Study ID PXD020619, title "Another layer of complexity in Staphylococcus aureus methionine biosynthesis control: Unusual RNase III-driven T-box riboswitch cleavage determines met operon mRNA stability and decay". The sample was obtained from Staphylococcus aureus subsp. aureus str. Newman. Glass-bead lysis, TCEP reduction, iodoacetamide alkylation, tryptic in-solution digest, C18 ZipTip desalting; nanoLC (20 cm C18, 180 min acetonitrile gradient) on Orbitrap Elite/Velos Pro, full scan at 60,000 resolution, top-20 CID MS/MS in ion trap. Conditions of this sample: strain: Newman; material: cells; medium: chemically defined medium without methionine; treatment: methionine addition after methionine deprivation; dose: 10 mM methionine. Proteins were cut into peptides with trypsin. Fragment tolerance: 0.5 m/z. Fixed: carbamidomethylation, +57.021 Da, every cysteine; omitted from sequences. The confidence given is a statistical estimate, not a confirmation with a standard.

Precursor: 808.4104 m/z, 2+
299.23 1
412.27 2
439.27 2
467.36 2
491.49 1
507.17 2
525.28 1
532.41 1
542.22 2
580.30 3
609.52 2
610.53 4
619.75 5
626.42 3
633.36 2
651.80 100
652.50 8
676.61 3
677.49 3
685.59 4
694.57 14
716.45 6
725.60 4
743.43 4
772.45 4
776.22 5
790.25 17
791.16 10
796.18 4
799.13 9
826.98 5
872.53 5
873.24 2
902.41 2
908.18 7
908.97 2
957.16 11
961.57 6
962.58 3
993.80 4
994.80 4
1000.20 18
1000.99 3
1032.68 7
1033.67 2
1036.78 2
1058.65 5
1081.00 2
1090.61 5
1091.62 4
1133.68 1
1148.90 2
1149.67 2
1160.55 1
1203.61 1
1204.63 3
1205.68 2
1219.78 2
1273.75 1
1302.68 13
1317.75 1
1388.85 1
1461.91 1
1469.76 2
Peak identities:
467.36,y4
580.30,y5
743.43,y6
872.53,y7
1058.65,y9
1302.68,y11
651.80,y11^2
873.24,b8
1149.67,b10
725.60,y6-H2O
799.13,parent-H2O^2
Matches:
* ALEPM[+15.9949]GEEYLNVVK[+8.0142]	very high
Modifications: oxidation on M5 and a heavy SILAC label on K14; Theoretical neutral mass: 1614.8055 Da; Precursor error: +0.5 ppm; Share of listed intensity explained: 41%; Cleavages seen: 6 of 13; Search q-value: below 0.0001; From protein: Oligopeptidase F (NWMN_0870, A0A0H3KBV6); Position in protein: 331-344; Protein's organism: Staphylococcus aureus; Neutral mass: 1614.806 Da; Order not fixed by the main ion series: A1-E3, P4-M5, G6-E7, N11-K14